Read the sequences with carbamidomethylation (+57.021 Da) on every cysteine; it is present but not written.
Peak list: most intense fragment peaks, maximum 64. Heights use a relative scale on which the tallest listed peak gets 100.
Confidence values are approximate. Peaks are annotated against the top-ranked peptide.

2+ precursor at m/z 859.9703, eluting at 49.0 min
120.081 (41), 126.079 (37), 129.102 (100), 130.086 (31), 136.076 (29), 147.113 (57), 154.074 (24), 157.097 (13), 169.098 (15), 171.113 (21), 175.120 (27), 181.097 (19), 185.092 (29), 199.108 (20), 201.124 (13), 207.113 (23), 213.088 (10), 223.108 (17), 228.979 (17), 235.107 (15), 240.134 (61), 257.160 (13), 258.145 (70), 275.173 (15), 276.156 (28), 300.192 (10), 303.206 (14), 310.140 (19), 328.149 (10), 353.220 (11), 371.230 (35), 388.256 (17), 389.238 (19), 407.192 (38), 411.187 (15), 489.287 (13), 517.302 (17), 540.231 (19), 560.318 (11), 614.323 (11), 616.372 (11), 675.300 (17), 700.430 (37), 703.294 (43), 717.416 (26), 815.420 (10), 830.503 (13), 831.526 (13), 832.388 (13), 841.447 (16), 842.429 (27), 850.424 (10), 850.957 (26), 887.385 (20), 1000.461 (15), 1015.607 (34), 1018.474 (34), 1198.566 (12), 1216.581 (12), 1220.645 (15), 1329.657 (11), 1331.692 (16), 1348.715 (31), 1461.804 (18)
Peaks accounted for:
y(1) 147.113
y(2) 275.173
y(3) 388.256
y(4) 517.302
y(5) 616.372
y(6) 717.416
y(7) 830.503
y(8)^2 489.287
y(10) 1220.645
y(12) 1348.715
y(13) 1461.804
b(2) 258.145
b(3) 371.230
b(6) 614.323
b(12) 1331.692
y(1)-H2O 129.102
y(1)-NH3 130.086
y(2)-H2O 257.160
b(2)-H2O 240.134
b(3)-H2O 353.220
p-H2O^2 850.957
immonium F 120.081
Top hit: EKLGADQFITVEIQK (prob. 99%)
Mods: none
Chemical formula: C77H127N19O25
Mass error: +0.6 ppm
Intensity explained: 44%
Bond coverage: 12 of 14
Residues whose order the peaks leave open: E1-K2, G4-A5

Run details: Proteolytic enzyme: trypsin. MS2 spectra: HCD, acquired on Orbitrap Exploris 480.